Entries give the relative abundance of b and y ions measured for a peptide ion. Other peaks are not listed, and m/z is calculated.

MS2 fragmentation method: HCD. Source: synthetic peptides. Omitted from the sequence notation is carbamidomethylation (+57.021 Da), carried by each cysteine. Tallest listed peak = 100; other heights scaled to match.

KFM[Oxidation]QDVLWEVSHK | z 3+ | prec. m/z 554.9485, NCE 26
147.113:6.3% "y1+",
284.172:5.3% "y2+",
333.649:11.3% "b5++",
371.204:14.6% "y3+",
383.184:6.6% "b6++",
393.201:34.2% "y6++",
423.206:1.6% "b3+",
439.726:1.5% "b7++",
449.743:18.1% "y7++",
470.272:31.5% "y4+",
499.277:4.0% "y8++",
532.765:5.4% "b8++",
551.265:3.8% "b4+",
597.287:2.2% "b9++",
599.315:60.4% "y5+",
666.292:43.3% "b5+",
694.337:3.5% "y11++",
765.360:77.1% "b6+",
767.872:16.1% "y12++",
785.394:100.0% "y6+",
878.444:65.9% "b7+",
898.478:25.1% "y7+",
1064.523:5.4% "b8+",
1193.566:1.7% "b9+"

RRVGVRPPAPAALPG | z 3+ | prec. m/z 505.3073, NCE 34
157.108:0.7% "b2++",
173.092:100.0% "y2+",
286.176:2.6% "y3+",
313.210:0.5% "b2+",
362.738:0.3% "b6++",
495.309:1.5% "b9++",
543.836:0.3% "b10++",
579.354:12.3% "b11++",
614.873:62.0% "b12++",
671.415:49.6% "b13++",
724.469:0.4% "b6+"

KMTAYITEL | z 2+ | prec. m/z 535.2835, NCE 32
132.102:100.0% "y1+",
261.145:7.0% "y2+",
361.190:8.5% "b3+",
362.192:13.4% "y3+",
432.228:12.9% "b4+",
595.291:55.8% "b5+",
708.375:47.5% "b6+",
709.377:11.2% "y6+",
809.423:29.5% "b7+",
810.424:16.6% "y7+",
938.465:31.8% "b8+"

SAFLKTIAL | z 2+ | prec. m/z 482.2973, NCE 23
132.102:61.9% "y1+",
159.076:53.9% "b2+",
203.139:42.4% "y2+",
306.145:32.9% "b3+",
381.231:1.4% "b7++",
403.263:60.7% "y7++",
416.750:5.6% "b8++",
419.229:10.9% "b4+",
438.781:2.6% "y8++",
545.366:43.4% "y5+",
547.324:3.5% "b5+",
648.372:9.4% "b6+",
658.450:59.0% "y6+",
761.456:30.4% "b7+",
805.518:100.0% "y7+",
832.493:66.8% "b8+",
876.555:3.3% "y8+"

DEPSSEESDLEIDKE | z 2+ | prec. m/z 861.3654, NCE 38
148.060:7.6% "y1+",
245.077:48.8% "b2+",
276.155:100.0% "y2+",
342.130:5.6% "b3+",
391.182:87.5% "y3+",
429.162:2.7% "b4+",
504.266:54.5% "y4+",
516.194:2.5% "b5+",
633.309:32.5% "y5+",
739.331:8.0% "y13++",
746.393:26.7% "y6+",
948.452:26.7% "y8+",
1077.495:16.8% "y9+",
1206.537:9.1% "y10+",
1293.569:21.5% "y11+",
1380.601:25.0% "y12+",
1477.654:8.5% "y13+"

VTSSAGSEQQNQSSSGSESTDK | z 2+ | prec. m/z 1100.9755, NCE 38
147.113:19.1% "y1+",
201.123:28.9% "b2+",
262.140:42.5% "y2+",
363.187:40.7% "y3+",
450.219:96.5% "y4+",
579.262:25.7% "y5+",
666.294:27.4% "y6+",
723.316:58.1% "y7+",
810.348:93.7% "y8+",
897.380:100.0% "y9+",
984.412:90.4% "y10+",
1112.470:27.6% "y11+",
1226.513:71.2% "y12+"

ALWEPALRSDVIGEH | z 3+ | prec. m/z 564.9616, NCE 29
156.077:35.0% "y1+",
185.128:15.2% "b2+",
228.116:0.1% "y4++",
285.119:2.4% "y2+",
342.141:11.9% "y3+",
371.208:6.0% "b3+",
455.225:3.4% "y4+",
456.730:0.8% "y8++",
500.250:2.7% "b4+",
513.272:1.1% "y9++",
548.791:1.8% "y10++",
554.293:2.4% "y5+",
597.317:100.0% "y11++",
661.839:21.4% "y12++",
668.340:1.6% "b6+",
754.878:39.4% "y13++",
756.352:0.6% "y7+",
781.424:0.6% "b7+",
811.420:0.9% "y14++",
912.453:0.4% "y8+",
1025.537:0.3% "y9+",
1096.575:0.4% "y10+",
1139.584:0.5% "b10+",
1193.627:3.9% "y11+",
1322.670:0.2% "y12+"

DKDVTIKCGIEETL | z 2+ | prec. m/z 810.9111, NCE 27
132.102:18.8% "y1+",
233.150:71.4% "y2+",
244.129:45.1% "b2+",
359.156:63.0% "b3+",
362.192:9.4% "y3+",
458.225:59.0% "b4+",
491.235:18.5% "y4+",
559.272:25.0% "b5+",
630.319:11.4% "b11++",
672.356:58.0% "b6+",
694.840:93.6% "b12++",
745.364:100.0% "b13++",
753.398:29.0% "y13++",
800.451:13.3% "b7+",
821.371:21.2% "y7+",
949.466:73.8% "y8+",
1062.550:27.9% "y9+",
1130.587:25.7% "b10+",
1163.598:68.9% "y10+",
1259.630:18.4% "b11+",
1262.666:21.5% "y11+",
1377.693:23.1% "y12+",
1388.673:18.7% "b12+"

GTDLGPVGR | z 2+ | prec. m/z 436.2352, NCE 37
159.076:14.7% "b2+",
175.119:28.8% "y1+",
232.140:7.1% "y2+",
274.103:11.2% "b3+",
331.209:5.4% "y3+",
428.262:44.4% "y4+",
485.283:100.0% "y5+",
598.367:32.4% "y6+",
713.394:25.0% "y7+"

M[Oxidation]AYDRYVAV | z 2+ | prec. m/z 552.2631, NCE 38
118.086:66.3% "y1+",
189.123:62.7% "y2+",
219.080:33.7% "b2+",
327.139:14.3% "b5++",
382.143:9.7% "b3+",
408.671:10.7% "b6++",
497.170:2.4% "b4+",
607.356:37.7% "y5+",
653.271:46.3% "b5+",
722.383:51.3% "y6+",
816.334:42.7% "b6+",
885.446:100.0% "y7+",
915.403:19.9% "b7+",
956.484:49.0% "y8+",
986.440:11.2% "b8+"

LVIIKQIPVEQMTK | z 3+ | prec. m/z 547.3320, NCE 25
147.113:5.6% "y1+",
213.160:41.8% "b2+",
248.160:3.3% "y2+",
326.244:6.7% "b3+",
348.244:3.3% "b6++",
379.201:1.7% "y3+",
416.715:51.8% "y7++",
439.328:3.8% "b4+",
453.313:2.2% "b8++",
473.257:1.9% "y8++",
507.260:3.9% "y4+",
567.423:16.6% "b5+",
601.334:23.0% "y10++",
636.302:16.1% "y5+",
657.876:21.6% "y11++",
695.481:21.8% "b6+",
714.418:100.0% "y12++",
735.371:12.9% "y6+",
763.952:15.7% "y13++",
808.565:15.8% "b7+",
832.423:68.8% "y7+",
945.507:5.7% "y8+",
1073.566:8.4% "y9+",
1201.661:1.9% "y10+"

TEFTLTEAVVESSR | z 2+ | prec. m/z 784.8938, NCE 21
175.119:3.0% "y1+",
231.098:38.4% "b2+",
262.151:6.2% "y2+",
349.183:16.7% "y3+",
378.166:19.3% "b3+",
478.226:30.6% "y4+",
479.214:23.3% "b4+",
577.294:41.8% "y5+",
592.298:23.6% "b5+",
669.849:26.6% "y12++",
676.362:31.7% "y6+",
693.345:10.6% "b6+",
734.370:1.4% "y13++",
747.400:40.9% "y7+",
822.388:6.2% "b7+",
876.442:46.0% "y8+",
893.425:9.6% "b8+",
977.490:100.0% "y9+",
992.494:12.3% "b9+",
1090.574:29.7% "y10+",
1091.562:19.7% "b10+",
1191.622:28.9% "y11+",
1220.604:4.6% "b11+",
1338.690:23.7% "y12+"

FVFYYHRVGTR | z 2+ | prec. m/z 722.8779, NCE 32
175.119:85.6% "y1+",
247.144:100.0% "b2+",
276.167:11.4% "y2+",
333.188:12.2% "y3+",
394.213:58.3% "b3+",
432.257:27.8% "y4+",
444.744:15.4% "y7++",
526.275:14.9% "y8++",
557.276:14.2% "b4+",
599.809:48.3% "y9++",
649.344:27.8% "y10++",
725.417:15.0% "y6+",
888.480:24.1% "y7+",
1013.499:12.9% "b7+",
1198.612:14.2% "y9+",
1270.637:15.0% "b10+"

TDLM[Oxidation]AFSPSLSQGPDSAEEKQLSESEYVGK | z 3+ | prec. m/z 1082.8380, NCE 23
204.134:3.9% "y2+",
217.082:4.6% "b2+",
303.203:3.8% "y3+",
330.166:8.2% "b3+",
466.266:5.1% "y4+",
477.201:15.6% "b4+",
548.238:12.0% "b5+",
570.283:1.4% "y10++",
634.330:1.4% "y11++",
682.341:3.4% "y6+",
695.307:10.6% "b6+",
698.851:1.7% "y12++",
782.339:12.1% "b7+",
811.383:1.6% "y7+",
842.407:2.1% "y15++",
898.415:7.5% "y8+",
948.447:1.8% "y17++",
976.958:8.5% "y18++",
1011.499:8.7% "y9+",
1040.987:2.6% "y19++",
1079.508:1.9% "b10+",
1084.503:15.3% "y20++",
1139.558:4.2% "y10+",
1141.045:3.4% "y21++",
1184.561:4.0% "y22++",
1233.088:100.0% "y23++",
1276.604:72.9% "y24++",
1350.138:42.4% "y25++",
1385.656:30.4% "y26++",
1459.174:4.7% "y27++"